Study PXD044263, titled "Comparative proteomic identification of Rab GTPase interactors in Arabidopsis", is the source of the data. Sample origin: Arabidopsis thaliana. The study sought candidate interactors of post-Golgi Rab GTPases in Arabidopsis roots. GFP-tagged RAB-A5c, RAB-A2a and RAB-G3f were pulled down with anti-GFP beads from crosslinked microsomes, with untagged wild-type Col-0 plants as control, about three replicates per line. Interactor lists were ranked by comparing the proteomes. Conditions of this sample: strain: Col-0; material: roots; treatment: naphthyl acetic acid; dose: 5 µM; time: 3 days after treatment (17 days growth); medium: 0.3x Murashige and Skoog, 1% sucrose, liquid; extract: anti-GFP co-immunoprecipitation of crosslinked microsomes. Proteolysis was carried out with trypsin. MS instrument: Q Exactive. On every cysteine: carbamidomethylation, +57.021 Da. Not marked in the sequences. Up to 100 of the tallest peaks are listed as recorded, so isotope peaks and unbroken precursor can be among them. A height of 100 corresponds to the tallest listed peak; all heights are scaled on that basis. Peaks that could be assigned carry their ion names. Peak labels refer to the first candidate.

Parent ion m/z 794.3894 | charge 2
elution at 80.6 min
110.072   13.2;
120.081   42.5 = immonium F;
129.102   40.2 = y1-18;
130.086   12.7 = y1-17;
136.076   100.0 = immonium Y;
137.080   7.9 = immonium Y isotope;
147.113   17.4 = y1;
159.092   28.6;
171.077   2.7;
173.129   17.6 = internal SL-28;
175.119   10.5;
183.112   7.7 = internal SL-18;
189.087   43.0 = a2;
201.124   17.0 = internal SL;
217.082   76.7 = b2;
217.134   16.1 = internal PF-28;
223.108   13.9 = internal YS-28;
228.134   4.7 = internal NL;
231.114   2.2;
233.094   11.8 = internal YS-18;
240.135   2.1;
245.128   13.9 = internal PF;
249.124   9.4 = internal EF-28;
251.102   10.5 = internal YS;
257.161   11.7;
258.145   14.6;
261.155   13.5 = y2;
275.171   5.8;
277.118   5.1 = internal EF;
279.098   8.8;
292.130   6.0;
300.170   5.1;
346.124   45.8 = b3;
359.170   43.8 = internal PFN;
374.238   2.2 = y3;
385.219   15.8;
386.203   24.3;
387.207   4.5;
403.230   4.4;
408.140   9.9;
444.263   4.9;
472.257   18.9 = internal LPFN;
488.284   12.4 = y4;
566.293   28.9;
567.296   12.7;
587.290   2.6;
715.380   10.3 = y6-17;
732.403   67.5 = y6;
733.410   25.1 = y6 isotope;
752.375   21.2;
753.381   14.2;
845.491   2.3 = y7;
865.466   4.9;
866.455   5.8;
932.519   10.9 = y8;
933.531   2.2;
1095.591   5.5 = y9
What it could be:
1. SEEFYSLPFNLNK (prob. 99%)
Mass error: +1.6 ppm
Matched intensity: 73%
Observed mass: 1586.764 Da